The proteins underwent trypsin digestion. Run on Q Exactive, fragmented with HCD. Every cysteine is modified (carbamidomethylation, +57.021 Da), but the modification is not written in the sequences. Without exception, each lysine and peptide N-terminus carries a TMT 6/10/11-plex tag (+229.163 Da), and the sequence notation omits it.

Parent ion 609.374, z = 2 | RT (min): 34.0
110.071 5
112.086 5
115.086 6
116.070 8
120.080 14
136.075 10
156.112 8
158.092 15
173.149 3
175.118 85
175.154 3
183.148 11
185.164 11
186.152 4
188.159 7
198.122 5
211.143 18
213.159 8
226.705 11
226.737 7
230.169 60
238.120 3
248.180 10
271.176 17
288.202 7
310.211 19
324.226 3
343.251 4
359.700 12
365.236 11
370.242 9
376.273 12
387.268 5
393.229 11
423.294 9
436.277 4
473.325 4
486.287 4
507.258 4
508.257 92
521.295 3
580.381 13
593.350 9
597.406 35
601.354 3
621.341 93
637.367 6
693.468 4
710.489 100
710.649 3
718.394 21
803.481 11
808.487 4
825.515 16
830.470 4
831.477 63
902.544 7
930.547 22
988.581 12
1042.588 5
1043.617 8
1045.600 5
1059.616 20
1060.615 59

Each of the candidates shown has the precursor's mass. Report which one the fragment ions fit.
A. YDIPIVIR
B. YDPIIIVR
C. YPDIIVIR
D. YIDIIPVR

Candidate A, YDIPIVIR.

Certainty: 99%
Fragment matches:
y6: 710.489
b3: 621.341
b2: 508.257
y1: 175.118
b5: 831.477
tag ion: 230.169
y5: 597.406
b6: 930.547
b4: 718.394
int(PIV): 310.211
int(IP): 211.143
y2-NH3: 271.176
y7: 825.515
y1-NH3: 158.092
y5-NH3: 580.381
b1: 393.229
a1: 365.236
a5: 803.481
int(IP-CO): 183.148
int(IV-CO): 185.164
Imm-Y: 136.075
int(IPIV): 423.294
y3-NH3: 370.242
a3: 593.350
int(IV): 213.159
a6: 902.544
y2: 288.202
Imm-R-NH3: 112.086
y3: 387.268
y6-NH3: 693.468
y7-NH3: 808.487
int(IPI): 324.226